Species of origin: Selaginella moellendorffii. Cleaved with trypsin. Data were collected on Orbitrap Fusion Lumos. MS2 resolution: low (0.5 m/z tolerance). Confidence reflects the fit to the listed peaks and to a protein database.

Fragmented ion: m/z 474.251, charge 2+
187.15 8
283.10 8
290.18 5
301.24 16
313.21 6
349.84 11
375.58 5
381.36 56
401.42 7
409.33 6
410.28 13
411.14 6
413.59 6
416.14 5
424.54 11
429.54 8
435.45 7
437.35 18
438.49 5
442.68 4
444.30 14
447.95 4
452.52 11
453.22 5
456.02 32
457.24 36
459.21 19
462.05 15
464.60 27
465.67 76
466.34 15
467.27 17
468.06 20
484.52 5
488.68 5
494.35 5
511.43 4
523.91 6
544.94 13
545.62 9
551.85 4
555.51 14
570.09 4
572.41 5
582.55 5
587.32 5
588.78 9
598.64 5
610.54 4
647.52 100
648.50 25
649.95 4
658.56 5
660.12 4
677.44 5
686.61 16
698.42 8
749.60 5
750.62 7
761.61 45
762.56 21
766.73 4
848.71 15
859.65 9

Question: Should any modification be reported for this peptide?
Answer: No, none.

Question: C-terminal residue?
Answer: Arginine, written R.

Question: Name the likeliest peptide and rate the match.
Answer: VSNPLFDR
Confidence: fairly confident, 95%

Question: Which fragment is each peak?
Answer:
187.15 b(2)
290.18 y(2)
301.24 b(3)
381.36 y(6)²⁺ or b(4)-NH3
437.35 y(3)
438.49 y(3) 13C
465.67 precursor-H2O²⁺
494.35 b(5)-NH3
511.43 b(5)
647.52 y(5)
648.50 y(5) 13C
658.56 b(6)
761.61 y(6)
762.56 y(6) 13C
848.71 y(7)

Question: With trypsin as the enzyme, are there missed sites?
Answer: The peptide contains none.

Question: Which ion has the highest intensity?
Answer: m/z 647.52 is y(5): the last 5 residues (PLFDR), charge 1+.